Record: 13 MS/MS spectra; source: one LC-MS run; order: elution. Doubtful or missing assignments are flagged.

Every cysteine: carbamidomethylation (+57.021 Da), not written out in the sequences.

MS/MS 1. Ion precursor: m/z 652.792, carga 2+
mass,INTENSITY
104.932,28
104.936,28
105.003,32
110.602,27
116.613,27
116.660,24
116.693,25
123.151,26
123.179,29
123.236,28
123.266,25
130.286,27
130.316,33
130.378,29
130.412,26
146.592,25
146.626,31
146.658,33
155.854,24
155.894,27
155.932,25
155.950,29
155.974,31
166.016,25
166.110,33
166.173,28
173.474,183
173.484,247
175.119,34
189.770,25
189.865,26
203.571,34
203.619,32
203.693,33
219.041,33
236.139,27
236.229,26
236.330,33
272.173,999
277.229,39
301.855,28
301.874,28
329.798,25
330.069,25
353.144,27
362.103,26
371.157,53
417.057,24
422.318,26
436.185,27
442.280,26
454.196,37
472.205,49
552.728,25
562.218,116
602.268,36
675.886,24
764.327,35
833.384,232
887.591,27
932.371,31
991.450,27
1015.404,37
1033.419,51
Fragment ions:
m/z 175.12: y1 +R
m/z 272.17: y2 +P
m/z 833.38: y7
m/z 991.45: y9 +GT
m/z 602.27: y11^2 +PD
m/z 371.16: b4
m/z 472.21: b5 +T
m/z 1033.42: b10
m/z 353.14: b4-18
m/z 454.20: b5-18
m/z 1015.40: b10-18
m/z 562.22: int(PYEGD)
Matches:
* TPDGTPYEGDPR (confident)
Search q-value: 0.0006

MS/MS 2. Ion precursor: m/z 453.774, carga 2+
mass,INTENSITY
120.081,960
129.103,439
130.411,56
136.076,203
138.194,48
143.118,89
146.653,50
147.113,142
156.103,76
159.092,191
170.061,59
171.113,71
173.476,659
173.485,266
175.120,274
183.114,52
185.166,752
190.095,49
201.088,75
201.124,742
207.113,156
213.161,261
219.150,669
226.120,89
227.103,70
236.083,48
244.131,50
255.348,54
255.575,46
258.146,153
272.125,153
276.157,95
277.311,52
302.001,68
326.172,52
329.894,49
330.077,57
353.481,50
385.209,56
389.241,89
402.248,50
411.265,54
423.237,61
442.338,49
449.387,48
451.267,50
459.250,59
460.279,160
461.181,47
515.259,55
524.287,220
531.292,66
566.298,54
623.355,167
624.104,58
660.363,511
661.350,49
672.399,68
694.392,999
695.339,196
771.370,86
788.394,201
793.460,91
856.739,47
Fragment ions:
m/z 175.12: y1 +R
m/z 423.24: y3 +FT
m/z 524.29: y4 +T
m/z 623.36: y5 +V
m/z 694.39: y6 +A
m/z 793.46: y7 +V
m/z 213.16: b2 +IV
m/z 185.17: a2
m/z 120.08: Imm-F
Matches:
* IVAVTFTR (confident)
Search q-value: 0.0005

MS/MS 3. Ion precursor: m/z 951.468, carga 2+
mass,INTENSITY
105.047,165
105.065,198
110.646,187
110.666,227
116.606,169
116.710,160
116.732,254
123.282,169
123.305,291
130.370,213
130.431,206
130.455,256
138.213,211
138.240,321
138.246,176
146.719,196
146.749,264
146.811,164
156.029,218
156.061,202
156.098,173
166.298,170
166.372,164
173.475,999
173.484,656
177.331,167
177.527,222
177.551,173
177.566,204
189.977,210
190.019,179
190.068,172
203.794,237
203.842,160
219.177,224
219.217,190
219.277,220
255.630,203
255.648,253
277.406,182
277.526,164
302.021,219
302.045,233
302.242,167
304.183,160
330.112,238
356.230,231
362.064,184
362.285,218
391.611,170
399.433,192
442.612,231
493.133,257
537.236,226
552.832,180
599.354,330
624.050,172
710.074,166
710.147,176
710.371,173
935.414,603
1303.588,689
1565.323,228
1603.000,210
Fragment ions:
m/z 537.24: y5
m/z 935.41: y9
m/z 1303.59: y13
m/z 356.23: b3 +KQV
m/z 599.35: b6 +AAT
Matches:
* KQVAATPEAAPVSDMGDSK (tentative)

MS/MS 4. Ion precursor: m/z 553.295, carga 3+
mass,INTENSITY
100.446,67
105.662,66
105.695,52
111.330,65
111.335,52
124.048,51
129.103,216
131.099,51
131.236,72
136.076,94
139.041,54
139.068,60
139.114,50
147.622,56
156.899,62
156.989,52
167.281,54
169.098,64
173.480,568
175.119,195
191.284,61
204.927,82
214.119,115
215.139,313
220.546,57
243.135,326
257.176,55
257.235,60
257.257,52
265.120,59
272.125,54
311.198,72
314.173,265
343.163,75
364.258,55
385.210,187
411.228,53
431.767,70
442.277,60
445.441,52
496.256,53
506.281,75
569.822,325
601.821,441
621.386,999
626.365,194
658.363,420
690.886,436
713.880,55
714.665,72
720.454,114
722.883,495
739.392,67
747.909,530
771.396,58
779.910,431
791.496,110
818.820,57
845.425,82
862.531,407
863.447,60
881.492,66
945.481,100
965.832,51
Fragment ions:
m/z 175.12: y1 +R
m/z 506.28: y4 +AM[Oxidation]I
m/z 945.48: y8
m/z 601.82: y10^2 +TR
m/z 658.36: y11^2 +I
m/z 722.88: y12^2 +E
m/z 779.91: y13^2 +N
m/z 214.12: b2 +VN
m/z 343.16: b3 +E
m/z 442.28: y4-64
m/z 881.49: y8-64
m/z 569.82: y10-64^2
m/z 626.37: y11-64^2
m/z 690.89: y12-64^2
m/z 713.88: y12-18^2
m/z 747.91: y13-64^2
m/z 771.40: y13-17^2
Matches:
* VNEITRPDNLAM[Oxidation]IR (confident)
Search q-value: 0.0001
Apparently also in the isolation window: LEAAVPHLVR (2+), giving b2 243.14, b3 314.17, b4 385.21, y5 621.39, y6 720.45, y7 791.50, y8 862.53

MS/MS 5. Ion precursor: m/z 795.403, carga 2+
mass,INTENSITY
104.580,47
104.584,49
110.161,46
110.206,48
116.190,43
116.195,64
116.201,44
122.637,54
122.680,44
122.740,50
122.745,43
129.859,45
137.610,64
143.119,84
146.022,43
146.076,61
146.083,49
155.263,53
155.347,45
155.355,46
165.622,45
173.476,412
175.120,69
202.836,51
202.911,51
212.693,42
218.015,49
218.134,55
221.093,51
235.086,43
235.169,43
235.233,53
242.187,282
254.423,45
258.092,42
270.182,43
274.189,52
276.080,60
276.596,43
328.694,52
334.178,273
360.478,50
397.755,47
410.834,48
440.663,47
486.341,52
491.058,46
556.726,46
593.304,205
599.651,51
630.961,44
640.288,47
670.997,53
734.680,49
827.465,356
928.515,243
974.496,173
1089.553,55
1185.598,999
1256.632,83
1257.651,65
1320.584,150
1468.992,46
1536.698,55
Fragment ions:
m/z 175.12: y1 +R
m/z 274.19: y2 +V
m/z 486.34: y4 +LV
m/z 827.47: y7 +PED
m/z 928.52: y8 +T
m/z 1185.60: y10 +PC
m/z 593.30: y10^2
m/z 1256.63: y11 +A
m/z 221.09: b2 +YG
m/z 334.18: b3 +I
m/z 258.09: int(PC)
Matches:
* YGIAPCTPEDLVVR (confident)
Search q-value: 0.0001

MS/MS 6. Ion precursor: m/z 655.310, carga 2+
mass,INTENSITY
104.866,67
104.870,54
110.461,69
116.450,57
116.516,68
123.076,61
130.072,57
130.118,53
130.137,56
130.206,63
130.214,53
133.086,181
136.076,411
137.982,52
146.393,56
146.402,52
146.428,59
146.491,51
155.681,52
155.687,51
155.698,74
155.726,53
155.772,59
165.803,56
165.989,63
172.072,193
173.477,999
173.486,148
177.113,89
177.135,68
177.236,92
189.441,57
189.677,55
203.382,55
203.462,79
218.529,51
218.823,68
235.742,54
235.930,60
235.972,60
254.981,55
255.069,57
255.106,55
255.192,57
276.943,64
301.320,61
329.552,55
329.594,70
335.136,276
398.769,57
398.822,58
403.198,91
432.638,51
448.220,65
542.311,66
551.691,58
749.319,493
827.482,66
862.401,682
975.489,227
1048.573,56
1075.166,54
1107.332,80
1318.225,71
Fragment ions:
m/z 749.32: y5
m/z 862.40: y6 +I
m/z 975.49: y7 +I
m/z 172.07: b2 +GN
m/z 335.14: b3 +Y
m/z 448.22: b4 +I
m/z 136.08: Imm-Y
Matches:
* GNYIINWCNR (fairly confident)
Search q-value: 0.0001

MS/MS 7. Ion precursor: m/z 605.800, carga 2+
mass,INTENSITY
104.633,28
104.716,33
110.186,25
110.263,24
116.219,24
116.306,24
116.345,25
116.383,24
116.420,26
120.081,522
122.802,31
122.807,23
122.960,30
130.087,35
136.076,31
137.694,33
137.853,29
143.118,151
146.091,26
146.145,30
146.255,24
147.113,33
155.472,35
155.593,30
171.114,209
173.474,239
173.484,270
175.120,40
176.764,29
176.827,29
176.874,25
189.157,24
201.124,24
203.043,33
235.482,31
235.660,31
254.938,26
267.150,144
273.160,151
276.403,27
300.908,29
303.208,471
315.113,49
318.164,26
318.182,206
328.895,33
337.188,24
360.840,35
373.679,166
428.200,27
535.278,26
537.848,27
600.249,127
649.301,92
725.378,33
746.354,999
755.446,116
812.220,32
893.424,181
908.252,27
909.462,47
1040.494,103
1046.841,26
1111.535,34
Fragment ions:
m/z 147.11: y1 +K
m/z 649.30: y6
m/z 746.35: y7 +P
m/z 373.68: y7^2
m/z 893.42: y8 +F
m/z 1040.49: y9 +F
m/z 1111.54: y10 +A
m/z 171.11: b2 +VA
m/z 318.18: b3 +F
m/z 130.09: y1-17
m/z 143.12: a2
m/z 315.11: int(PGC)
m/z 428.20: int(PGCL)
m/z 600.25: int(PGCLGD)
m/z 120.08: Imm-F
Matches:
* VAFFPGCLGDK (confident)
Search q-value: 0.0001

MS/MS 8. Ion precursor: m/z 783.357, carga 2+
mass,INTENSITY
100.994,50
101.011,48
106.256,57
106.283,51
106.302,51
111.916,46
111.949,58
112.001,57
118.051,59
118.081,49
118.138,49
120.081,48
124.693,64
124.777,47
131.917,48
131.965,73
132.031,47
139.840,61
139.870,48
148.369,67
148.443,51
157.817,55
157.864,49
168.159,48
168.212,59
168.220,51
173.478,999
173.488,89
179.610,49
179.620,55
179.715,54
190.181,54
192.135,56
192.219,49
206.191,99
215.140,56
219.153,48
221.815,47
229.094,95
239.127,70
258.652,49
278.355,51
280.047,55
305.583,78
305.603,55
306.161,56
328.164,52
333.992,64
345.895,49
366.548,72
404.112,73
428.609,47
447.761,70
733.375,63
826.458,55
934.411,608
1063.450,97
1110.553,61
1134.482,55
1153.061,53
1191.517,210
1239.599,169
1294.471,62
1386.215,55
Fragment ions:
m/z 306.16: y2 +MR
m/z 934.41: y7
m/z 1063.45: y8 +E
m/z 1134.48: y9 +A
m/z 1191.52: y10 +G
m/z 120.08: Imm-F
Matches:
* AGVFGAEPWSEEMR (fairly confident)
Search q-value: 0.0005
Apparently also in the isolation window: NNVEFMVADEASLK (2+), giving b2 229.09, b3 328.16, y7 733.38, y10 1110.55, y11 1239.60

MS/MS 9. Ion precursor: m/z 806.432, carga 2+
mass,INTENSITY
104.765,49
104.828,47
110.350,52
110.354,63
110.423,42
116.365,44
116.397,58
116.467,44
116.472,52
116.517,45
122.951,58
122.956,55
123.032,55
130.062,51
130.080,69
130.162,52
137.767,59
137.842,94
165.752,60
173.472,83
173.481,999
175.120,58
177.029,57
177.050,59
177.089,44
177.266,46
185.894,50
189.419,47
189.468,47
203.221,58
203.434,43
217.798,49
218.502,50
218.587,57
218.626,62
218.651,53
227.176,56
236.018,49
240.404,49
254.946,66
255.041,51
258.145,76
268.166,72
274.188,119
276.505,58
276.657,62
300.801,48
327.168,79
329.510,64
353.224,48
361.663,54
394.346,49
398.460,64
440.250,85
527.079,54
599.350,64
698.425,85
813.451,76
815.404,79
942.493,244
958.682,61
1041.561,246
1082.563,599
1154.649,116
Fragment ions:
m/z 175.12: y1 +R
m/z 274.19: y2 +V
m/z 815.40: y6
m/z 1082.56: y9 +PGL
m/z 227.18: b2 +LL
Matches:
* LLATMPGLPEWEVR (fairly confident)
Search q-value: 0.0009
Apparently also in the isolation window: SISGLLVEDVPLDVR (2+), giving y5 599.35, y6 698.43, y7 813.45, y8 942.49, y9 1041.56, y10 1154.65

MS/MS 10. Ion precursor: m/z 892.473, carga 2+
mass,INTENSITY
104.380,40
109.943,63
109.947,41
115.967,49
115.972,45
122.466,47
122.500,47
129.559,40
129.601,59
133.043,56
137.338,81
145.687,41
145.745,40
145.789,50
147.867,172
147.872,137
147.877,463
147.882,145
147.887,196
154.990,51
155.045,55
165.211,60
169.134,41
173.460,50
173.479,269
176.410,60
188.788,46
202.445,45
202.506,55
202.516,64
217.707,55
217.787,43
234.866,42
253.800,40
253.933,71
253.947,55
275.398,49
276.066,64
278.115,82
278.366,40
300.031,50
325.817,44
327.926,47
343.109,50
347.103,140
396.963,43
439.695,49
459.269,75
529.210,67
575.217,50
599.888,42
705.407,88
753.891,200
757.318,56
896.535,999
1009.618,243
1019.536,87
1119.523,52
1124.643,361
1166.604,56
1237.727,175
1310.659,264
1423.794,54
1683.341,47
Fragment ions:
m/z 459.27: y5
m/z 896.54: y9
m/z 1009.62: y10 +I
m/z 1124.64: y11 +D
m/z 1237.73: y12 +L
m/z 1423.79: y14 +DA
m/z 529.21: b5-18
m/z 757.32: b7-18
m/z 347.10: int(CDA)
m/z 133.04: Imm-C(cam)
Matches:
* SICDALDIPVQLGGGIR (fairly confident)
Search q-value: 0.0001

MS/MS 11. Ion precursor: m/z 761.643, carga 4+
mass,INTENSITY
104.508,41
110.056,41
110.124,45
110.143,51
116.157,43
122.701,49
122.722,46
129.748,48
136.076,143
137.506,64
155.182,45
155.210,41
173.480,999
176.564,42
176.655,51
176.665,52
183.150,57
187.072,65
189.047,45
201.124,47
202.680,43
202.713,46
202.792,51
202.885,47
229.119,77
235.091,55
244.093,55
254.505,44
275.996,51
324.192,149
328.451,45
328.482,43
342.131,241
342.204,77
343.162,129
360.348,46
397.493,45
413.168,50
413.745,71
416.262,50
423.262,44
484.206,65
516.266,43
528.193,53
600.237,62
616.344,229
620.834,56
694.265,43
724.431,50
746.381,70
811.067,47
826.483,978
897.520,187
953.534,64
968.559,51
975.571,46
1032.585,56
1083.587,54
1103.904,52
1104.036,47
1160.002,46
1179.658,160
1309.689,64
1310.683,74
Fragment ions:
m/z 416.26: y3 +QIR
m/z 616.34: y5 +AE
m/z 826.48: y7 +PL
m/z 413.75: y7^2
m/z 897.52: y8 +A
m/z 968.56: y9 +A
m/z 1083.59: y10 +D
m/z 1309.69: y12 +PE
m/z 229.12: b2 +EV
m/z 342.20: b3 +I
m/z 324.19: b3-18
m/z 423.26: b4-18
m/z 724.43: b7-18
m/z 953.53: b10-18
m/z 201.12: a2
m/z 342.13: int(DPE)
m/z 413.17: int(PEDA)
m/z 484.21: int(PEDAA)
m/z 136.08: Imm-Y
m/z 1310.68: y12 M+1
Matches:
* EVIVSTLGTAYSLGEVDPEDAAPLAEQIR (fairly confident)
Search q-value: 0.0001
Apparently also in the isolation window: NEVFGPVVAVFSTR (2+), giving b2 244.09, b3 343.16, y9 975.57, y10 1032.59, y11 1179.66

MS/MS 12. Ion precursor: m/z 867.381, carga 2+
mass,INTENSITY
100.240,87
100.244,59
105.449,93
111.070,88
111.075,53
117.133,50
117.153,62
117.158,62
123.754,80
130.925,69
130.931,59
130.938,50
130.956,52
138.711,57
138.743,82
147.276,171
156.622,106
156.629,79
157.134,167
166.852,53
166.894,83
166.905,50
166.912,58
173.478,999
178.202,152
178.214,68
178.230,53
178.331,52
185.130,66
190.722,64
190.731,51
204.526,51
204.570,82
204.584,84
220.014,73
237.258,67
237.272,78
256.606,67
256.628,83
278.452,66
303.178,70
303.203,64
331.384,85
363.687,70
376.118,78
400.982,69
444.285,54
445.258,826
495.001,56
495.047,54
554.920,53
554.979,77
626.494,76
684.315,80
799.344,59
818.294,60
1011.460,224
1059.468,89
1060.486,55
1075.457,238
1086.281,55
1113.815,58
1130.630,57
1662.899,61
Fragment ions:
m/z 684.32: y5
m/z 799.34: y6 +D
m/z 1075.46: y8 +FE
m/z 185.13: b2 +AI
m/z 1011.46: y8-64
m/z 157.13: a2
Matches:
* AIMDEVFEDFQSM[Oxidation]R (fairly confident)
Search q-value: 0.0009

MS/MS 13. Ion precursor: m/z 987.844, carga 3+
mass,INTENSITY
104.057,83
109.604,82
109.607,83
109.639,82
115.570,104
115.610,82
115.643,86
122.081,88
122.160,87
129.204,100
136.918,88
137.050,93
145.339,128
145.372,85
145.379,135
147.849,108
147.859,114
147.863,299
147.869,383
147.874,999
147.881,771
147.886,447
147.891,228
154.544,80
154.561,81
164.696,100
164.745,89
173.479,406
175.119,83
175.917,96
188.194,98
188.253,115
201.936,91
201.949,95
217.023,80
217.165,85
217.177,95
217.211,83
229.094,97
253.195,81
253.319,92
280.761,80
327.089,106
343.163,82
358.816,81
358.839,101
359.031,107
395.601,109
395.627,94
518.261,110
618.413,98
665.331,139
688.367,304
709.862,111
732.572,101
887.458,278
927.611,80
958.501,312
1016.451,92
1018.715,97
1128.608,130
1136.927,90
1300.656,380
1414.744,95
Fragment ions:
m/z 175.12: y1 +R
m/z 518.26: y4 +EVD
m/z 688.37: y6 +GI
m/z 887.46: y8 +AQ
m/z 958.50: y9 +A
m/z 1128.61: y11 +GL
m/z 1300.66: y13 +GD
Matches:
* VGENDKLYGSVTTAIIGDGLAAQGIEVDR (fairly confident)
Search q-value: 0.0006

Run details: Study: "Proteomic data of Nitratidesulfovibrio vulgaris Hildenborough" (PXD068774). The biological material was derived from Nitratidesulfovibrio vulgaris str. Hildenborough. The study examines how the sulfonamide antibiotic sulfamethoxazole (SMX) affects the physiology and proteome of the sulfate-reducing bacterium Nitratidesulfovibrio vulgaris Hildenborough, which transforms SMX anaerobically. Triplicate cultures grown on hydrogen plus acetate with sulfate, with or without 100 µM SMX, and SMX cultures grown with lactate and sulfate were harvested in stationary phase for label-free shotgun proteomics. Sample conditions: strain: Hildenborough DSM 644; material: whole cell pellet; treatment: no sulfamethoxazole; dose: 0 µM; medium: hydrogen, acetate, sulfate; time: day 31, late stationary phase; extract: tryptic digest of crude extract. Enzymatic digestion was performed using trypsin. Measured on Orbitrap Fusion (HCD).